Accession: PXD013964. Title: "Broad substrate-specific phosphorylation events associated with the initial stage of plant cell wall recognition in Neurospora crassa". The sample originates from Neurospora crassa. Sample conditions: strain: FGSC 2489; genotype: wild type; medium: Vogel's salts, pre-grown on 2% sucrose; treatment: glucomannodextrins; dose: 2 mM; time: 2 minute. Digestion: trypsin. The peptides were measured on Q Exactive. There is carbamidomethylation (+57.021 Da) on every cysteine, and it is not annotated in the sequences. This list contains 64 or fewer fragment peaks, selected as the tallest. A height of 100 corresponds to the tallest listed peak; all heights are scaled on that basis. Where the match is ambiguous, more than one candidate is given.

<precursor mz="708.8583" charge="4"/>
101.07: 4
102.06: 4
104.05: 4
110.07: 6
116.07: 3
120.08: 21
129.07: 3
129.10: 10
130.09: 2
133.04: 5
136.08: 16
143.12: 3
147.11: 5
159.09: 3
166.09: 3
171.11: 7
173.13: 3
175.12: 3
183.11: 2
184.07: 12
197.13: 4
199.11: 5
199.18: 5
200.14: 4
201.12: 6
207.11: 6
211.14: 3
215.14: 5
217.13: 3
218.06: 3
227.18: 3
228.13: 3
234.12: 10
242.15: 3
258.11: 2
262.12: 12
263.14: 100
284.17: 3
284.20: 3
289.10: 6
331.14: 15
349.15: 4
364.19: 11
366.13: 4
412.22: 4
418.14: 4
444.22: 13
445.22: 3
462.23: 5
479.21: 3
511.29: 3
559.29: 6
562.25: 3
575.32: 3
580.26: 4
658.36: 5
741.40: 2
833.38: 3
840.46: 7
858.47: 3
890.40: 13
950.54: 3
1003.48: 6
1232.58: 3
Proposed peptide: FPTNVVLSLVCGAELTQLGGSEFEHK
Chance of being right: 90%
Explained intensity: 30%
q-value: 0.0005
Species: Neurospora crassa
Peak assignments:
* 101.07 = immonium Q
* 102.06 = immonium E
* 110.07 = immonium H
* 120.08 = immonium F
* 129.10 = y1-H2O
* 130.09 = y1-NH3
* 133.04 = immonium C(cam)
* 147.11 = y1
* 207.11 = y3 2+
* 217.13 = a2
* 228.13 = int. LGG
* 258.11 = int. GAE
* 284.17 = y2
* 289.10 = int. CGA
* 412.22 = int. PTNV
* 418.14 = int. CGAE
* 559.29 = b5
* 658.36 = b6
* 833.38 = y7
* 840.46 = b8-H2O
* 858.47 = b8
* 890.40 = y8
* 1003.48 = y9
* 1232.58 = y11